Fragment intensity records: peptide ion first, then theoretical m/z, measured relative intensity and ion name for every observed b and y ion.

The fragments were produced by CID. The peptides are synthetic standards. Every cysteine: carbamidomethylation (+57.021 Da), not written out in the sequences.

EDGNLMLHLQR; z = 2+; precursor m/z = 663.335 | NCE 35
303.178   12% y(2)
399.226   8% y(6)^2
416.262   33% y(3)
455.768   6% y(7)^2
512.790   19% y(8)^2
529.225   6% b(5)
541.300   100% y(9)^2
553.320   75% y(4)
598.814   19% y(10)^2
666.405   10% y(5)
773.350   4% b(7)
797.445   60% y(6)
910.529   29% y(7)
1023.493   12% b(9)
1024.572   6% y(8)
1081.594   2% y(9)
1151.551   10% b(10)

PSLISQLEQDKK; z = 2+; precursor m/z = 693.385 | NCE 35
275.208   20% y(2)
298.176   22% b(3)
390.235   5% y(3)
411.260   13% b(4)
488.259   5% y(8)^2
498.292   5% b(5)
518.293   12% y(4)
544.801   4% y(9)^2
601.343   29% y(10)^2
626.351   8% b(6)
644.859   28% y(11)^2
647.336   22% y(5)
739.435   9% b(7)
760.420   23% y(6)
868.477   14% b(8)
888.479   13% y(7)
975.511   100% y(8)
996.536   6% b(9)
1088.595   30% y(9)
1111.563   46% b(10)
1201.679   6% y(10)
1239.658   13% b(11)
1288.711   3% y(11)

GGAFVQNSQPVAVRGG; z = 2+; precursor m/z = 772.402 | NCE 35
289.162   24% y(3)
333.156   4% b(4)
388.230   21% y(4)
432.224   8% b(5)
459.267   37% y(5)
556.794   4% y(11)^2
558.336   3% y(6)
560.283   5% b(6)
606.328   5% y(12)^2
655.389   100% y(7)
674.326   6% b(7)
679.862   9% y(13)^2
706.376   25% b(14)^2
715.381   3% y(14)^2
734.886   7% b(15)^2
743.892   10% y(15)^2
761.358   4% b(8)
783.447   10% y(8)
870.479   13% y(9)
889.416   34% b(9)
984.522   19% y(10)
986.469   3% b(10)
1085.537   20% b(11)
1112.581   21% y(11)
1156.575   15% b(12)
1211.649   5% y(12)
1255.643   31% b(13)

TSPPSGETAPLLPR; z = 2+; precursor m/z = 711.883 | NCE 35
272.172   1% y(2)
595.393   3% y(5)
617.843   100% y(12)^2
828.373   2% b(9)
1137.626   2% y(11)
1151.594   2% b(12)

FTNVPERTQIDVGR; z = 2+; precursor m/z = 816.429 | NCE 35
331.209   52% y(3)
363.166   3% b(3)
446.236   2% y(4)
462.235   3% b(4)
472.767   7% y(8)^2
473.243   2% b(8)^2
559.287   4% b(5)
585.815   3% y(10)^2
635.349   3% y(11)^2
651.328   2% b(11)^2
687.378   2% y(6)
688.330   2% b(6)
692.371   2% y(12)^2
700.862   1% b(12)^2
729.373   2% b(13)^2
742.894   2% y(13)^2
788.426   10% y(7)
844.431   3% b(7)
944.527   2% y(8)
945.479   3% b(8)
1073.537   3% b(9)
1170.623   2% y(10)
1186.621   3% b(10)
1301.648   100% b(11)
1400.717   3% b(12)
1457.738   4% b(13)

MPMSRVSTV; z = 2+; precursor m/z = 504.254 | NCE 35
219.134   5% y(2)
229.101   4% b(2)
306.166   1% y(3)
360.141   7% b(3)
390.208   7% y(7)^2
395.191   2% b(7)^2
405.234   1% y(4)
438.734   100% y(8)^2
445.715   8% b(8)^2
447.173   1% b(4)
561.336   4% y(5)
603.274   5% b(5)
648.367   17% y(6)
702.343   7% b(6)
779.408   26% y(7)
789.375   8% b(7)
876.461   37% y(8)
890.422   3% b(8)

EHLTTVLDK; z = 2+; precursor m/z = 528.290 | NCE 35
267.109   27% b(2)
375.224   9% y(3)
380.193   27% b(3)
463.769   27% y(8)^2
474.292   9% y(4)
575.340   27% y(5)
676.388   73% y(6)
789.472   100% y(7)

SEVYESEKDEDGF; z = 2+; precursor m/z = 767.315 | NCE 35
223.108   3% y(2)
316.150   22% b(3)
338.135   6% y(3)
467.177   6% y(4)
479.214   12% b(4)
528.212   6% y(9)^2
534.230   6% b(9)^2
582.204   9% y(5)
608.256   25% b(5)
609.743   12% y(10)^2
656.265   41% b(11)^2
659.278   28% y(11)^2
684.776   100% b(12)^2
695.288   12% b(6)
710.299   38% y(6)
723.799   19% y(12)^2
824.331   12% b(7)
839.342   22% y(7)
926.374   59% y(8)
952.426   12% b(8)
1055.416   38% y(9)
1067.453   12% b(9)
1196.495   34% b(10)
1218.480   50% y(10)
1311.522   34% b(11)
1317.548   12% y(11)
1368.544   9% b(12)

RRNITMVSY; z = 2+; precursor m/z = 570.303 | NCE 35
182.081   15% y(1)
269.113   17% y(2)
270.672   4% b(4)^2
313.210   5% b(2)
321.196   5% b(5)^2
368.182   4% y(3)
386.716   26% b(6)^2
427.252   8% b(3)
436.250   25% b(7)^2
479.766   100% b(8)^2
492.253   2% y(8)^2
499.222   4% y(4)
540.336   7% b(4)
600.270   2% y(5)
713.354   5% y(6)
772.425   5% b(6)
827.397   3% y(7)
871.493   4% b(7)
958.525   7% b(8)
983.498   2% y(8)

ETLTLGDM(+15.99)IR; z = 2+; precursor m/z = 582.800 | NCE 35
175.119   2% y(1)
288.203   3% y(2)
344.182   2% b(3)
360.689   1% y(6)^2
411.213   6% y(7)^2
435.238   9% y(3)
445.229   4% b(4)
467.755   10% y(8)^2
518.279   2% y(9)^2
550.265   13% y(4)
558.313   10% b(5)
607.287   100% y(5)
615.335   2% b(6)
720.371   35% y(6)
730.362   3% b(7)
821.419   21% y(7)
877.397   1% b(8)
934.503   6% y(8)
990.481   3% b(9)

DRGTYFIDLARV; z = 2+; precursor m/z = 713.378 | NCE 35
272.135   2% b(2)
417.248   2% y(7)^2
458.309   37% y(4)
573.336   4% y(5)
593.268   1% b(5)
654.838   17% b(11)^2
655.864   100% y(11)^2
686.420   3% y(6)
740.336   2% b(6)
833.488   4% y(7)
853.420   10% b(7)
968.447   51% b(8)
996.551   4% y(8)
1081.531   3% b(9)
1097.599   1% y(9)
1152.568   3% b(10)
1154.620   9% y(10)